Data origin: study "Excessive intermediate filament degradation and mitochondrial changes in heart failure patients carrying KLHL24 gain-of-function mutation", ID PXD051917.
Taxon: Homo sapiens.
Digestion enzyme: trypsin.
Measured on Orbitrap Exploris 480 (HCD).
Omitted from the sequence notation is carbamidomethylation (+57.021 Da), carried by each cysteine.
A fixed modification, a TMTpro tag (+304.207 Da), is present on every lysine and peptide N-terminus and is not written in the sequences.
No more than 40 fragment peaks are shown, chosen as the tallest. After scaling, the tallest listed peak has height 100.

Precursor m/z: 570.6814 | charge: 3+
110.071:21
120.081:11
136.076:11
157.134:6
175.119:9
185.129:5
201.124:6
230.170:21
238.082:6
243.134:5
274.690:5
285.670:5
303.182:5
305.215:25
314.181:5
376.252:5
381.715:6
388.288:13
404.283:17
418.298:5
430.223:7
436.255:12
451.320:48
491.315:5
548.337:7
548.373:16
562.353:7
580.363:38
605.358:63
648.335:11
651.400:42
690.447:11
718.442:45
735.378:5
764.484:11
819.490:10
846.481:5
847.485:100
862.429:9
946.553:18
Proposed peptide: VSGGLEVLAEK (almost certain)
Formula: C64[13C]14H134N14[15N]4O23; Calculated monoisotopic mass: 1709.0220 Da; Precursor mass error: +0.2 ppm; Bond coverage: 10 of 10; Precursor neutral mass: 1709.022 Da; Order not fixed by the main ion series: none
Assignments: 451.320 is y1 | 580.363 is y2 | 651.400 is y3 | 764.484 is y4 | 436.255 is y10^3+ | 404.283 is b1 | 491.315 is b2 | 548.337 is b3 | 605.358 is b4 | 718.442 is b5 | 847.485 is b6 | 946.553 is b7 | 562.353 is y2-H2O | 690.447 is a5 | 819.490 is a6 | 157.134 is internal LA-CO | 185.129 is internal LA | 243.134 is internal LE | 305.215 is intact tag